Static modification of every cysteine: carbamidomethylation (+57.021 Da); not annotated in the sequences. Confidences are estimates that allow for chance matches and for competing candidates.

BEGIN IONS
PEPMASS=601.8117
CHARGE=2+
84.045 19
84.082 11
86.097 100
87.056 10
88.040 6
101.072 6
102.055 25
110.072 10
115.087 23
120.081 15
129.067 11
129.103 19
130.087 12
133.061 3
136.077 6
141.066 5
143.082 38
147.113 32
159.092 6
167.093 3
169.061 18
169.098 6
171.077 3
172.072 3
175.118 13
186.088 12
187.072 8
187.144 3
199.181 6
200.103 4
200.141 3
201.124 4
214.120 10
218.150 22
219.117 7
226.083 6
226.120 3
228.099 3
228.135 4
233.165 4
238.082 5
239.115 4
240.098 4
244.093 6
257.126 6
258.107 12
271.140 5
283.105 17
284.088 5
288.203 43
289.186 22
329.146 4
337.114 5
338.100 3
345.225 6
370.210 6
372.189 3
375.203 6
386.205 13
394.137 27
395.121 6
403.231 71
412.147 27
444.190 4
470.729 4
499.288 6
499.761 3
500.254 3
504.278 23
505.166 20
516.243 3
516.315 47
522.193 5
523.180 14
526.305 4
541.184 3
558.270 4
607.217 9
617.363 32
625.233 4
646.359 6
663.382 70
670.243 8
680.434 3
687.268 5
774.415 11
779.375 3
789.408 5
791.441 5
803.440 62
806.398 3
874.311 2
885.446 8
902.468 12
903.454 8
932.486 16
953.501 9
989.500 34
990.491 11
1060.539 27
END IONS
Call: AAAGEWLTDLR (99%)
PTMs: none | Precursor error: -0.2 ppm | Intensity explained: 46% | Backbone bonds with an ion: 9 of 10 | Species: Pseudomonas aeruginosa | Order not shown by the fragments: none
Fragment ions:
mz,ion
86.097,imm. L/I
403.231,y3
803.440,y6
288.203,y2
143.082,b2
989.500,y8
617.363,y5
1060.539,y9
102.055,imm. E
504.278,y4
115.087,a2
84.045,imm. E-18
932.486,y7
175.118,y1
386.205,y3-17
258.107,internal AGE
214.120,b3
88.040,imm. D
159.092,imm. W
271.140,b4
444.190,internal AGEW
240.098,internal AGE-18
329.146,internal AAGE
200.103,internal AAG
516.243,internal WLTD

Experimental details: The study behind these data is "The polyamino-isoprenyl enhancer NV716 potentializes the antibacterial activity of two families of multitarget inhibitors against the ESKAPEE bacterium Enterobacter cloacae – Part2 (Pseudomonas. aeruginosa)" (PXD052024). The sample is from Pseudomonas aeruginosa BWHPSA046. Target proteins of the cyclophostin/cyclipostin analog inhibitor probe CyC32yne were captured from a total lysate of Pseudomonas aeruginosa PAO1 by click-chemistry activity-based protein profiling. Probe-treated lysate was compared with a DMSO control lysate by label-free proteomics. Sample conditions: strain: PAO1; material: total cell lysate; extract: streptavidin enrichment of desthiobiotin-clicked proteins. Peptides were generated by digestion with trypsin. Data acquired on Q Exactive Plus. Fragment m/z values are singly charged equivalents where a charge could be assigned, and as recorded otherwise.